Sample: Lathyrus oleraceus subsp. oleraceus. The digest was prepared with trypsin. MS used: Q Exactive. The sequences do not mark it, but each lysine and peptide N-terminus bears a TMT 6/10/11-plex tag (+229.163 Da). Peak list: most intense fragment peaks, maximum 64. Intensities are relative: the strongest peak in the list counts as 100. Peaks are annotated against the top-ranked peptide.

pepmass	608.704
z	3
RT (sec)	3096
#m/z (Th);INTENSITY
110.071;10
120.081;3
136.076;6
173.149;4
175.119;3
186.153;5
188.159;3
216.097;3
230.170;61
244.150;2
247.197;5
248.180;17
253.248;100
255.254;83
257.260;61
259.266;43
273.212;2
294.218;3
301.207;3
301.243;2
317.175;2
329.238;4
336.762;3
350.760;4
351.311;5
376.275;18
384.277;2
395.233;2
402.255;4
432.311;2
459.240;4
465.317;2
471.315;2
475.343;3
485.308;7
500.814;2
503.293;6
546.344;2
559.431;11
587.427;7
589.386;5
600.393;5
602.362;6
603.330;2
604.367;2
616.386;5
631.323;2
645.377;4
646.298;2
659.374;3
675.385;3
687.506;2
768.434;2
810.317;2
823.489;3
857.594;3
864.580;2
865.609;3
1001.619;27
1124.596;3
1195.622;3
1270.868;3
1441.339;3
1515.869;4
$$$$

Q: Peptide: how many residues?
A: 9 residues.

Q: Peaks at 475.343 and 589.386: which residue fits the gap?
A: Gap 114.043: asparagine (N), residue mass 114.043.

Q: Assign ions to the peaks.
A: immonium Y = 136.076 | whole tag = 230.170 | b1²⁺ = 294.218 | b2²⁺ = 350.760 | y1 = 376.275 | y2 = 475.343 | a1 = 559.431 | b1 = 587.427 | y3 = 589.386 | b7²⁺ = 675.385 | y5 = 823.489 | b4 = 1001.619 | y7 = 1124.596

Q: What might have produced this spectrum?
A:
1. KIWDAYNVK (prob. 0.99)

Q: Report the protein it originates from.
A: T-complex protein 1 subunit gamma (KIW84_013250, A0A9D5BJK4, Pisum sativum), residues 576 to 584.

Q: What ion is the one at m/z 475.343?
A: The peak at m/z 475.343 is assigned to y2, which represents the last 2 residues (VK), charge 1+.